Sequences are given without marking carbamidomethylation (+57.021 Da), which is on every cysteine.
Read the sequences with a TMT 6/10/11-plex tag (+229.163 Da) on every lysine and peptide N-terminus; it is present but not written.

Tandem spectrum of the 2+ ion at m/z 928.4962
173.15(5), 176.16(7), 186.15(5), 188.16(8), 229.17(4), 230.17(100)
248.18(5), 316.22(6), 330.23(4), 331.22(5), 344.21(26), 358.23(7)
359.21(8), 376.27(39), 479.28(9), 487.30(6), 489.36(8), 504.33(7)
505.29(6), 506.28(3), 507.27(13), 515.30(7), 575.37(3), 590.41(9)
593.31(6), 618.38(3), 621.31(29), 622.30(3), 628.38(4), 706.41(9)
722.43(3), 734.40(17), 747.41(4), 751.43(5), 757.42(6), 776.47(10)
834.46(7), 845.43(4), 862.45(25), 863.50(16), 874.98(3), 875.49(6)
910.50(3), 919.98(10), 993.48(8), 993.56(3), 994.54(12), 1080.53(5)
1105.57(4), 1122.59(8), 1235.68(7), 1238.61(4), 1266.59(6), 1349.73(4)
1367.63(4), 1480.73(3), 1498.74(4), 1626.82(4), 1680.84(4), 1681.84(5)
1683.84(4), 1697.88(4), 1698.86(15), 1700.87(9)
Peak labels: 376.27 (y1 +K); 489.36 (y2 +L); 590.41 (y3 +T); 776.47 (y5 +GE); 863.50 (y6 +S); 994.54 (y7 +M); 1122.59 (y8 +Q); 1235.68 (y9 +L); 1349.73 (y10 +N); 344.21 (b1 +N); 507.27 (b2 +Y); 621.31 (b3 +N); 734.40 (b4 +L); 862.45 (b5 +Q); 1080.53 (b7 +MS); 1266.59 (b9 +GE); 1367.63 (b10 +T); 1480.73 (b11 +L); 1105.57 (y8-17); 845.43 (b5-17); 316.22 (a1); 479.28 (a2); 593.31 (a3); 706.41 (a4); 834.46 (a5); 919.98 (p-17(2+)); 230.17 (intact tag)
Leading candidate: NYNLQMSGETLK (prob. 99%)
Modified residues: only the fixed ones; Precursor error: -7.4 ppm; Bonds covered: 10 of 11; Measured neutral mass: 1854.978 Da

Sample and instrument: The peptides result from digestion with trypsin. Fragmentation technique: HCD.